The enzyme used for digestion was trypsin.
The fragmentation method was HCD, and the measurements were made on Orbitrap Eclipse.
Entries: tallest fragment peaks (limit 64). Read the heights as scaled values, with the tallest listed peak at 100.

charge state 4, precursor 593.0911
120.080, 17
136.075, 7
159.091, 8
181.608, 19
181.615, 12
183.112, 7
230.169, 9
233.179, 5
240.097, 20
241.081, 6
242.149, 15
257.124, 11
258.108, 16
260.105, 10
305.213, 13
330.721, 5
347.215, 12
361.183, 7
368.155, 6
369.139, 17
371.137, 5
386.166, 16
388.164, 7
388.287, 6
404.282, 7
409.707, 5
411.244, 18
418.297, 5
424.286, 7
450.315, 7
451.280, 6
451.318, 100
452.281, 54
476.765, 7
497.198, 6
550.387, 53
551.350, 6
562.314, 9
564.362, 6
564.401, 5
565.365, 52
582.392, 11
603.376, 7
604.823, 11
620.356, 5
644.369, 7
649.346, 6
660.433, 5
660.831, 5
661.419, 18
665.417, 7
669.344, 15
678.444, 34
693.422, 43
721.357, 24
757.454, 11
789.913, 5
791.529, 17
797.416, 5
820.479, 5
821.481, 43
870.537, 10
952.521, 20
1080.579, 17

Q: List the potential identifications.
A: [TMTpro]-FLQQMQQEQIIQVK[TMTpro] 0.99

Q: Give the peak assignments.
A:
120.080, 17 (imm F)
136.075, 7 (none)
159.091, 8 (none)
181.608, 19 (none)
181.615, 12 (none)
183.112, 7 (none)
230.169, 9 (none)
233.179, 5 (none)
240.097, 20 (int QE-H2O)
241.081, 6 (none)
242.149, 15 (int LQ)
257.124, 11 (int QQ)
258.108, 16 (int QE)
260.105, 10 (int QM)
305.213, 13 (tag ion)
330.721, 5 (none)
347.215, 12 (none)
361.183, 7 (none)
368.155, 6 (int QQE-H2O)
369.139, 17 (none)
371.137, 5 (none)
386.166, 16 (int QQE)
388.164, 7 (int QQM)
388.287, 6 (none)
404.282, 7 (none)
409.707, 5 (none)
411.244, 18 (none)
418.297, 5 (none)
424.286, 7 (a1)
450.315, 7 (none)
451.280, 6 (none)
451.318, 100 (y1)
452.281, 54 (b1)
476.765, 7 (none)
497.198, 6 (none)
550.387, 53 (y2)
551.350, 6 (none)
562.314, 9 (none)
564.362, 6 (none)
564.401, 5 (none)
565.365, 52 (b2)
582.392, 11 (none)
603.376, 7 (none)
604.823, 11 (none)
620.356, 5 (none)
644.369, 7 (none)
649.346, 6 (none)
660.433, 5 (y3-H2O)
660.831, 5 (none)
661.419, 18 (y3-NH3)
665.417, 7 (none)
669.344, 15 (none)
678.444, 34 (y3)
693.422, 43 (b3)
721.357, 24 (none)
757.454, 11 (none)
789.913, 5 (none)
791.529, 17 (y4)
797.416, 5 (none)
820.479, 5 (none)
821.481, 43 (b4)
870.537, 10 (none)
952.521, 20 (b5)
1080.579, 17 (b6)

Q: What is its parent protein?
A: Eukaryotic translation initiation factor 2D (EIF2D, P41214), residues 320 to 333.